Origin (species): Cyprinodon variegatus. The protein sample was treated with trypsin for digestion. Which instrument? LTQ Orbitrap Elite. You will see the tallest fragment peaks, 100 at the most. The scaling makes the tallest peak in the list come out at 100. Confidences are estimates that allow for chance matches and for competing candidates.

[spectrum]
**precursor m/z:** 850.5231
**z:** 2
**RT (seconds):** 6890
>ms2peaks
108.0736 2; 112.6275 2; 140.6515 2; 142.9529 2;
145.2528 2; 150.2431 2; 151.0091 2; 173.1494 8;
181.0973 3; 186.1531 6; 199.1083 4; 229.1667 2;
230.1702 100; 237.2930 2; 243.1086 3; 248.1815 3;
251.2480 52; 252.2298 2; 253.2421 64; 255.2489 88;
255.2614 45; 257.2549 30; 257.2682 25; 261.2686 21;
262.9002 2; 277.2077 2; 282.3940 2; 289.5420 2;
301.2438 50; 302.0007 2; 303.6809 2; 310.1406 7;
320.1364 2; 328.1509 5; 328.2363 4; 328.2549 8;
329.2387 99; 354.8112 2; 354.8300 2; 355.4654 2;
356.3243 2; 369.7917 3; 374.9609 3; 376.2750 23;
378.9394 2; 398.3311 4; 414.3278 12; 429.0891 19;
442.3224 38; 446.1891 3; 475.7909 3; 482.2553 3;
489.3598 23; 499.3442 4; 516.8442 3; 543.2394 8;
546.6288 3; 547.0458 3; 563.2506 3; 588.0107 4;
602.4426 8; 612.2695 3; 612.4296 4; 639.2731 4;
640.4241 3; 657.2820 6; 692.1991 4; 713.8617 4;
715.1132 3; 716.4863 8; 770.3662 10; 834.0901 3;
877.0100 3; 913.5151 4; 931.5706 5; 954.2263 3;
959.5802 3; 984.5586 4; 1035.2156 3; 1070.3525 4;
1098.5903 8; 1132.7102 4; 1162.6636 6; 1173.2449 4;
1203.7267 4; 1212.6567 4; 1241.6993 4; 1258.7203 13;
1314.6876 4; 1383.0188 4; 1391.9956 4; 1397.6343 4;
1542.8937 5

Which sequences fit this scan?
1. (tmt)-VIPTESGANIIK(tmt) [near certain, 99%]

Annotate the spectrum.
cleaved tag 230.1702; internal GAN 243.1086; a1 301.2438; internal PTE-H2O 310.1406; internal PTE 328.1509; b1 329.2387; y1 376.2750; a2 414.3278; b2 442.3224; y2 489.3598; internal PTESGA 543.2394; y3 602.4426; a4 612.4296; b4 640.4241; y4 716.4863; b7 913.5151; y7 931.5706; b8 984.5586; b9 1098.5903; y10-NH3 1241.6993; y10 1258.7203

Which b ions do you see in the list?
b1, b2, b4, b7, b8 and b9.